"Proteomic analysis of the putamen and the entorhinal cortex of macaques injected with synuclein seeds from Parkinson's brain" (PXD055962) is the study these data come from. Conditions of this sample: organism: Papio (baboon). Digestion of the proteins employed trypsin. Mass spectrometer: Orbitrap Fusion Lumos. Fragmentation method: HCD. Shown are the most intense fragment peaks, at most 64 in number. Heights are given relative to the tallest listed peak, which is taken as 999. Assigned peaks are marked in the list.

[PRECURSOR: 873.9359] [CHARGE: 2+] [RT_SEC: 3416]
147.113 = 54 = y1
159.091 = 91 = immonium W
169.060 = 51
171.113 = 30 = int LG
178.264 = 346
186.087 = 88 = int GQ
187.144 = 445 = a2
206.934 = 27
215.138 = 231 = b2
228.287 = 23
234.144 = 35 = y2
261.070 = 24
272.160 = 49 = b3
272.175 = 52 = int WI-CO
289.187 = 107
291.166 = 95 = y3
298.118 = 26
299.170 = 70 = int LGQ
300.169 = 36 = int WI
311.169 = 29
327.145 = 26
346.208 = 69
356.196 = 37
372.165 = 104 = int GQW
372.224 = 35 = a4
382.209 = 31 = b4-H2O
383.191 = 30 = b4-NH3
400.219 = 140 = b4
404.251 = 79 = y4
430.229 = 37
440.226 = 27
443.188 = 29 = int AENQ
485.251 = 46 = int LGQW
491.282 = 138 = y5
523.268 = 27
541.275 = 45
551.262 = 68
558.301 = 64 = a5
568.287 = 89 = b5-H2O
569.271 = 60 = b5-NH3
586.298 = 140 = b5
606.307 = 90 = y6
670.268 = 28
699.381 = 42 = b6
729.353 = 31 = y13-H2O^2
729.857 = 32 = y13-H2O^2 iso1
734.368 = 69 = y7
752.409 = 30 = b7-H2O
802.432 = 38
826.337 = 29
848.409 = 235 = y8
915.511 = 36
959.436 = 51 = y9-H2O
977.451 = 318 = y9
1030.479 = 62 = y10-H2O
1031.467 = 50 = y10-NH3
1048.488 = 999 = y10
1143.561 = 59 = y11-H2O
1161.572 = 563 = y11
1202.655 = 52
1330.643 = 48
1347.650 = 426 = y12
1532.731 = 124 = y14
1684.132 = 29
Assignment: TLGQWIAENQDSLGSK
How sure: firm
PTMs: none; Molecular formula: C75H119N21O27; Calculated monoisotopic mass: 1745.8584 Da; Matched intensity: 82%; Bond coverage: 14 of 15; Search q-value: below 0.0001; Protein match: Mannose-6-phosphate isomerase (MPI, A0A096NMS2); Location: 72-87; Observed mass: 1745.857 Da; Order not fixed by the main ion series: T1-L2